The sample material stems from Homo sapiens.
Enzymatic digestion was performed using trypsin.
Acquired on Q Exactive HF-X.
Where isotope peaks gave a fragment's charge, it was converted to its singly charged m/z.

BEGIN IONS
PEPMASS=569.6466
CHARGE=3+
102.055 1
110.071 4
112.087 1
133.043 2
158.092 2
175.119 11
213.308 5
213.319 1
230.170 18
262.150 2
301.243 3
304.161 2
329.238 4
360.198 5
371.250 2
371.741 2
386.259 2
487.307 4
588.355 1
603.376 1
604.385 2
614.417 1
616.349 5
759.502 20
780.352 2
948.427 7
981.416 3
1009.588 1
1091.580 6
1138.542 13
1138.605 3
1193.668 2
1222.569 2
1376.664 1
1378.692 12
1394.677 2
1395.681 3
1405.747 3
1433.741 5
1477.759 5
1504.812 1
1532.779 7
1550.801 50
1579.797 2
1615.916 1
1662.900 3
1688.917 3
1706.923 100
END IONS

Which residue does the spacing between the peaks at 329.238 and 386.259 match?
The gap comes to 57.021. The residue that fits is glycine (G), residue mass 57.021.

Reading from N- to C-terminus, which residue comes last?
The residue is arginine (R).

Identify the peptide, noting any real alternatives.
* (tmt)-VGTEC(cam)GN(deam)QK(tmt)VR [confident]

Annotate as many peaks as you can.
{"1706.92": "precursor", "759.50": "y4", "230.17": "tag ion", "1378.69": "y10", "175.12": "y1", "948.43": "b7", "1091.58": "y7", "616.35": "b4", "1433.74": "b9", "487.31": "b3", "329.24": "b1", "301.24": "a1", "1405.75": "a9", "133.04": "imm. C(cam)", "158.09": "y1-NH3", "386.26": "b2", "371.74": "y4-NH3(2+)", "102.06": "imm. E", "112.09": "imm. R-NH3", "588.36": "a4", "614.42": "y3-NH3"}

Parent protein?
Filamin-A (FLNA, P21333), residues 570 to 580.

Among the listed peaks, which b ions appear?
b1, b2, b3, b4, b7 and b9.